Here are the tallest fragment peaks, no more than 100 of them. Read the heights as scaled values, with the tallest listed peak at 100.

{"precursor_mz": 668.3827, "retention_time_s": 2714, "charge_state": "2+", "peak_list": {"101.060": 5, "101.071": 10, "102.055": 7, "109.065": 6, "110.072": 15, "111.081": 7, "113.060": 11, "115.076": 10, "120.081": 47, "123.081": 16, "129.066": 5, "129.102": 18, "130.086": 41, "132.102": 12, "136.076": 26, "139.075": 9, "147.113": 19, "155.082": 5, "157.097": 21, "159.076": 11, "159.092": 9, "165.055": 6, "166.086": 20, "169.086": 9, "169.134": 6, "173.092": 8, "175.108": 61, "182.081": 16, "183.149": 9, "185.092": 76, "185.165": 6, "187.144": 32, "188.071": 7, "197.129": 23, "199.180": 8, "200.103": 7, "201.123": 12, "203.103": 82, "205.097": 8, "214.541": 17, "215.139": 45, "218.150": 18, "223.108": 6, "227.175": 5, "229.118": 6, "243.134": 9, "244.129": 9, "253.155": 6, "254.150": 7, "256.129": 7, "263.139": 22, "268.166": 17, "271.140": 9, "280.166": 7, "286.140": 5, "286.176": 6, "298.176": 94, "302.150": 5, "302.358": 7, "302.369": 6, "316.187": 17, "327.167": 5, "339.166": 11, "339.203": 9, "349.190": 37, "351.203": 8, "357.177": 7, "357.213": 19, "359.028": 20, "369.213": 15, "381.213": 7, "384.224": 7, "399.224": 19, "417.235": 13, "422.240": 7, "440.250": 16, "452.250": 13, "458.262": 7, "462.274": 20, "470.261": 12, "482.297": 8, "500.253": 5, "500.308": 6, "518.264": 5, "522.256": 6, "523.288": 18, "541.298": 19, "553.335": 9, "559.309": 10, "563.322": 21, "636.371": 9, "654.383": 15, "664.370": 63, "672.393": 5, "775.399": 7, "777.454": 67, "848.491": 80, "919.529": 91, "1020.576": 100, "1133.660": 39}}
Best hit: TTLTAAITTIMAK
Probability: 99%
PTMs: none
Formula: C58H106N14O19S
Share of listed intensity explained: 65%
Bonds covered: 11 of 12
Species: Legionella pneumophila
Order taken from the database: none
Ions assigned:
129.102,y1-H2O
130.086,y1-NH3
147.113,y1
155.082,internal TA-H2O
173.092,internal TA
175.108,a2
185.092,b2-H2O
187.144,internal TL-CO
197.129,internal TL-H2O
201.123,y2-NH3
203.103,b2
215.139,internal TL
218.150,y2
244.129,internal TAA
268.166,internal LTA-H2O
286.176,internal LTA
298.176,b3-H2O
316.187,b3
349.190,y3
357.213,internal LTAA
399.224,b4-H2O
417.235,b4
462.274,y4
470.261,b5-H2O
541.298,b6-H2O
559.309,b6
563.322,y5
654.383,b7-H2O
664.370,y6
672.393,b7
777.454,y7
848.491,y8
919.529,y9
1020.576,y10
1133.660,y11

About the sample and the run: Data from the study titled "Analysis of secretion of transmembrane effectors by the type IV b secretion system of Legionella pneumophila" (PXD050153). The sample derives from Legionella pneumophila. Proteins were digested with trypsin. Acquisition: HCD on Q Exactive.